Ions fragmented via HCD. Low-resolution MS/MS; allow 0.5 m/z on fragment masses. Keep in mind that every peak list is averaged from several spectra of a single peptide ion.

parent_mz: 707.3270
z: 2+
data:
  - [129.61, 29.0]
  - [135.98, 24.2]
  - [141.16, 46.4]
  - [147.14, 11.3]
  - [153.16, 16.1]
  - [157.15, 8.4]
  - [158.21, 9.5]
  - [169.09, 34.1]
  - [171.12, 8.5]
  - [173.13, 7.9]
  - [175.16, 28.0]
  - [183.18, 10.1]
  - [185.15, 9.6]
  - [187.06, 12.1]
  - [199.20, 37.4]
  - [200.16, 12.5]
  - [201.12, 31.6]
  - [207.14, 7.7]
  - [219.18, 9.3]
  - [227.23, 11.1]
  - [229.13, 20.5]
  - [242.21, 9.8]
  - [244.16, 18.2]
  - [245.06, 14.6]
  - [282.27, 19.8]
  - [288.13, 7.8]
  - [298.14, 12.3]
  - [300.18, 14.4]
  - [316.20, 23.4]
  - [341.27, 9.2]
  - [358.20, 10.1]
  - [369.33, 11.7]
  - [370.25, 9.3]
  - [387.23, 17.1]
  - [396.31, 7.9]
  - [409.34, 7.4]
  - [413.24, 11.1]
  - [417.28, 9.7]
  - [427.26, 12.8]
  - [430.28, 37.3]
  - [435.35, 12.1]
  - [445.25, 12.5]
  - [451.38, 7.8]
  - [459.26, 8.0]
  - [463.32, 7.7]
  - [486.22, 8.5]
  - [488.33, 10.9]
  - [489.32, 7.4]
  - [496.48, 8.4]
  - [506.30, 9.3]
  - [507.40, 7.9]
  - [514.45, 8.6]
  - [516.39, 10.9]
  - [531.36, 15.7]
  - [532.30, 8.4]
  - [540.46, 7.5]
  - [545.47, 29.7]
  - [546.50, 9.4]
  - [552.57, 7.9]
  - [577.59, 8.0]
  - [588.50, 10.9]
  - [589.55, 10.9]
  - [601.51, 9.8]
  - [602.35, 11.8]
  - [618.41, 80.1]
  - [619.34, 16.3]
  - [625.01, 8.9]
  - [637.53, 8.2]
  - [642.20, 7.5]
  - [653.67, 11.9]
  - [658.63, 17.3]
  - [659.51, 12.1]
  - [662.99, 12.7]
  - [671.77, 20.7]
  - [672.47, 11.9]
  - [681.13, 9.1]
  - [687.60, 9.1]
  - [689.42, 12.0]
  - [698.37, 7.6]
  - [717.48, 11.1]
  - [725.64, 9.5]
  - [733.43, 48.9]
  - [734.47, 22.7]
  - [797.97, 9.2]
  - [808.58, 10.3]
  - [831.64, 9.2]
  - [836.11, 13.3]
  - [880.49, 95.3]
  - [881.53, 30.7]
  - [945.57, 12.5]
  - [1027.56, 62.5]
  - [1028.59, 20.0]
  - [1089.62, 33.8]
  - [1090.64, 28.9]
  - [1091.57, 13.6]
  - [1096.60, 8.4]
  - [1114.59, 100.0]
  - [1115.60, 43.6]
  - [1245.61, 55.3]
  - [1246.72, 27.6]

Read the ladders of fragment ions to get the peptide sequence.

Neutral mass 1412.639 Da (precursor m/z 707.3270, 2+).

y series, read from the C-terminus, starting from water plus a proton (19.018):
y1 175.16: +156.14 = R
y? 430.28: +255.12 = a gap that may be R + V (this step gives no order)
y? 531.36: +101.08 = T
y? 618.41: +87.05 = S
y? 733.43: +115.02 = D
y? 880.49: +147.06 = F
y? 1027.56: +147.07 = F
y? 1114.59: +87.03 = S
y? 1245.61: +131.02 = M
Subtracting the last y ion from MH+: 168.04 = a gap that may be A + P (this step gives no order)

Stepping through the b ions from the N-terminus, beginning from a proton (1.007):
b2 169.09: +168.08 = a gap that may be A + P (this step gives no order)
b3 300.18: +131.09 = M
b4 387.23: +87.05 = S

Combined: (168.08 Da)MSFFDST(255.12 Da)R. These steps give only the mass of each gap.

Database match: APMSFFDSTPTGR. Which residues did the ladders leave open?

AP weighs 168.090, for the gap of 168.08.
PTG weighs 255.122, for the gap of 255.12.
The peptide's calculated mass is 1412.639 Da.

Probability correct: 0.99
Fragment annotation:
141.16,a2
157.15,y1-H2O
158.21,y1-NH3
169.09,b2
175.16,y1
282.27,b3-H2O
300.18,b3
316.20,y3-NH3
387.23,b4
413.24,y4-NH3
430.28,y4
506.30,a5
516.39,b5-H2O
531.36,y5
618.41,y6
619.34,y6 M+1
698.37,parent-H2O++
733.43,y7
734.47,y7 M+1
880.49,y8
881.53,y8 M+1
1027.56,y9
1028.59,y9 M+1
1096.60,y10-H2O
1114.59,y10
1115.60,y10 M+1
1245.61,y11
1246.72,y11 M+1